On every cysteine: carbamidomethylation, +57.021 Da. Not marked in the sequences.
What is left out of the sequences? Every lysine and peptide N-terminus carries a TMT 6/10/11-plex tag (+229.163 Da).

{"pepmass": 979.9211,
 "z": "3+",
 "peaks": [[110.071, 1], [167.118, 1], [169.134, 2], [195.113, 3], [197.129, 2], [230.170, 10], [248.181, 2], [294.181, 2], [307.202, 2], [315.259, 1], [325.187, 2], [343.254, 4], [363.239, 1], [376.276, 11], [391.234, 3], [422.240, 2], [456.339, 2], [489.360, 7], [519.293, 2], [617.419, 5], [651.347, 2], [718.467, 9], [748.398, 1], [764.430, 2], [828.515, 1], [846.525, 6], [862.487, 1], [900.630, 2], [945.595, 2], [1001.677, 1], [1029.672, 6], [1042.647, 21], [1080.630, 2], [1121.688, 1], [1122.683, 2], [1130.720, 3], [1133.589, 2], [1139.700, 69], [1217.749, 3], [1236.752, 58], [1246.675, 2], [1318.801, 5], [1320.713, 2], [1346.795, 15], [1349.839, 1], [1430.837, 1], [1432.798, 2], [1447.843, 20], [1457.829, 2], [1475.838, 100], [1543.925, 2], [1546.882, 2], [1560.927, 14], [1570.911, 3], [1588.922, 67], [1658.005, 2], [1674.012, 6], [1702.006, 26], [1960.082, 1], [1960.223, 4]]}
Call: LLSKETSEELLPPPVQTQIK
Estimated probability: 99%
PTMs: only the fixed ones
Mass error: +0.3 ppm
Bond coverage: 18 of 19
Source protein: NADH dehydrogenase [ubiquinone] 1 alpha subcomplex assembly factor 2 (NDUFAF2, Q8N183)
Neutral mass: 2936.741 Da
Order not shown by the fragments: S3-K4
Assignments:
int PP-CO	167.118
int PV-CO	169.134
int PP	195.113
int PV	197.129
cleaved tag	230.170
int PPV	294.181
a1	315.259
int PVQ	325.187
b1	343.254
y1	376.276
int PPPV	391.234
int PPVQ	422.240
b2	456.339
y2	489.360
int PPPVQ	519.293
y3	617.419
int PPVQTQ	651.347
y4	718.467
y5-H2O	828.515
y5	846.525
b4	900.630
y6	945.595
a5	1001.677
b5	1029.672
y7	1042.647
y8-H2O	1121.688
y8-NH3	1122.683
b6	1130.720
y8	1139.700
b7	1217.749
y9	1236.752
a8	1318.801
b8	1346.795
y10	1349.839
a9	1447.843
b9-H2O	1457.829
b9	1475.838
a10	1560.927
b10-H2O	1570.911
b10	1588.922
a11	1674.012
b11	1702.006

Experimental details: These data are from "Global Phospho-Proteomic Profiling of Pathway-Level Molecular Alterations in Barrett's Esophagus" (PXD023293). Species sampled: Homo sapiens. Sample details: material: esophageal biopsy; multiplexed: Barrett's esophagus, paired adjacent normal and non-Barrett's control biopsies. The digest was prepared with trypsin. The peptides were measured on Q Exactive HF-X. Peaks come from MaxQuant's processed lists, in which most multiply charged fragments are given as 1+.